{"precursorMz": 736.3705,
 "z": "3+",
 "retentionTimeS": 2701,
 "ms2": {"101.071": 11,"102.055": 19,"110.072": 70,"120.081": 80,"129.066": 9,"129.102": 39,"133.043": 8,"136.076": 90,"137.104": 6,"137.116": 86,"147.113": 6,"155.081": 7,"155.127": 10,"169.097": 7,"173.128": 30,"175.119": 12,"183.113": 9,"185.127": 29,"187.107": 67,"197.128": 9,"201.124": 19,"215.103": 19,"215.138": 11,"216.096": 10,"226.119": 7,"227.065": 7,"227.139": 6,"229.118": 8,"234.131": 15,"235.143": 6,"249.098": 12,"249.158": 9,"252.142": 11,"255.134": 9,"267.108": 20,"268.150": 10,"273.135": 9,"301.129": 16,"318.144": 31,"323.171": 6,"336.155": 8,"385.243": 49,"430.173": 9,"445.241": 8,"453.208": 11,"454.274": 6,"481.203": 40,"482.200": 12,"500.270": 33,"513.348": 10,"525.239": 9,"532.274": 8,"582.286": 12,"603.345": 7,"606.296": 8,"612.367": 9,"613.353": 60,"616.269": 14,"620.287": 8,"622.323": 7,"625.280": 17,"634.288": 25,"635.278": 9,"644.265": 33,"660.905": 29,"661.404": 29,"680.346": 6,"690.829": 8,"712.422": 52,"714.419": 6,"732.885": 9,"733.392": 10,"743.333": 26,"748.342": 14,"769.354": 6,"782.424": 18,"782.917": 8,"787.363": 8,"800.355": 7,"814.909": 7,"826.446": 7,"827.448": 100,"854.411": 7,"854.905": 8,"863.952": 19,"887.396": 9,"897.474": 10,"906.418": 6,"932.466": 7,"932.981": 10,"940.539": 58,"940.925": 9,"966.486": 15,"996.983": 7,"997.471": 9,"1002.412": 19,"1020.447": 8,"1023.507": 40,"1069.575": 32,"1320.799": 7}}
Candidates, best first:
  DVEHYVGSDK(+8)EIDVIDVTR(+10), probability 99%
Precursor mass error: +1.1 ppm
Protein match: Histone lysine demethylase PHF8 (PHF8, Q9UPP1)
Species: Homo sapiens
Residues whose order the peaks leave open: D1-V2, E3-H4, V17-T18
Marked peaks:
y7 827.448
imm Y 136.076
imm H 110.072
a2 187.107
y5 613.353
y8 940.539
y6 712.422
y3 385.243
b4 481.203
b5 644.265
y4 500.270
y9 1069.575
int VT-CO 173.128
y1 185.127
b6 743.333
b11²⁺ 634.288
int EH 267.108
b2 215.103
int VT 201.124
y15²⁺ 863.952
b9 1002.412
imm E 102.055
y14²⁺ 782.424
b11-H2O²⁺ 625.280
int HY 301.129
a5 616.269
b13²⁺ 748.342
int EH-H2O 249.098
int DK(+8) 252.142
a4 453.208
y13²⁺ M+1 733.392
int EHY 430.173
y13²⁺ 732.885
b8 887.396
int VT-H2O 183.113
int HY-CO 273.135
b15²⁺ M+1 854.905
int VE 229.118
b12²⁺ 690.829
b7 800.355
y10²⁺ 603.345
b15²⁺ 854.411

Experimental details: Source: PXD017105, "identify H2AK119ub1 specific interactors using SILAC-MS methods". Taxon: Homo sapiens. Recorded for this sample: strain: HEK293T; material: nuclear extract pull-down; extract: mononucleosome pull-down, in-gel digest; bait: H2AK119ub1 mononucleosome and unmodified H2A mononucleosome mixed. Digested with trypsin. How were the spectra acquired? On Q Exactive, using HCD.